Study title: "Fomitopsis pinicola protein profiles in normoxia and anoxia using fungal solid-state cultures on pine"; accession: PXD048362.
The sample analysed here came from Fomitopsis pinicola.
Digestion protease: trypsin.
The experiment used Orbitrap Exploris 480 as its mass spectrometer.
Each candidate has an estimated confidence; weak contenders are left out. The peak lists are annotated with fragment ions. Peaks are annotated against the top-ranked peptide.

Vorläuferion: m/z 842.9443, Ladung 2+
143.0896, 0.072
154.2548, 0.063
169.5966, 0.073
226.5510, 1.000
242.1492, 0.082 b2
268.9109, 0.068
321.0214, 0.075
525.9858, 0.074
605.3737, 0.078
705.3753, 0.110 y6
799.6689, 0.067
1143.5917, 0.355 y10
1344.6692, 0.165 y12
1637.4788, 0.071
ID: QLVSNPNNIVVATC[Carbamidomethyl]R
Conf.: probable, 90%
Modifications: carbamidomethylation on C14
Calculated mass: 1683.8726 Da
Mass error: +0.8 ppm
Matched intensity: 30%
Backbone bonds with an ion: 4 of 14
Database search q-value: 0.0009
From protein: NAD-binding protein (FOMPIDRAFT_92899, S8F2Y1)
Residues: 33-47
Stretches of unproven order: Q1-L2, S4-N5, P6-I9, V10-R15